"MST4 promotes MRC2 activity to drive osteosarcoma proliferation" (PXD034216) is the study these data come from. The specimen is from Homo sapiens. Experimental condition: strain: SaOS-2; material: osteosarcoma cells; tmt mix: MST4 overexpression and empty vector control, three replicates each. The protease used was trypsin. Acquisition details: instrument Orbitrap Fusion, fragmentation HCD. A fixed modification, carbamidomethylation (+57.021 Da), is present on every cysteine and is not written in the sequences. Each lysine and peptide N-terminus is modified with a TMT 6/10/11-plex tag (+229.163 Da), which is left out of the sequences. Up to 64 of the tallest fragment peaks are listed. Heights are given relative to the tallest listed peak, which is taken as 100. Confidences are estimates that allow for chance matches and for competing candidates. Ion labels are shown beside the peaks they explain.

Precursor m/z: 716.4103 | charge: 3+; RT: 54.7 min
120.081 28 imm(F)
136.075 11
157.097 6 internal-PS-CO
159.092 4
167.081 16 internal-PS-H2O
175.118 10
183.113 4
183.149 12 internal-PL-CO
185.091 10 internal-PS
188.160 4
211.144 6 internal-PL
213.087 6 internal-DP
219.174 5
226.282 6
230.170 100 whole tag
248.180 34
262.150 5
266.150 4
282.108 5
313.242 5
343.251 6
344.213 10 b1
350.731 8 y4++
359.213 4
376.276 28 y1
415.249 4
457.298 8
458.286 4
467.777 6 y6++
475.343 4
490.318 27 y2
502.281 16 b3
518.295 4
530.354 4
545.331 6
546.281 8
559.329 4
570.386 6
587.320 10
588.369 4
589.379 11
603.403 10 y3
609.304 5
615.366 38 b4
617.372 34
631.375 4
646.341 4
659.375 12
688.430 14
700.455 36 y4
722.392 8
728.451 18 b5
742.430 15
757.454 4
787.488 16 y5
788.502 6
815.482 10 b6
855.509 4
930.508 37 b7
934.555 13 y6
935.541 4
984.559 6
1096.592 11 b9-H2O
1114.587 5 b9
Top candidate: NSAILSDPSVFSPLNK (confidence 99%)
PTMs: only the fixed ones
Formula: C91[13C]8H161N21[15N]2O29
Share of listed intensity explained: 61%
Bonds covered: 13 of 15
Protein's organism: Homo sapiens
Precursor neutral mass: 2146.209 Da
Order taken from the database: S2-A3, P8-S9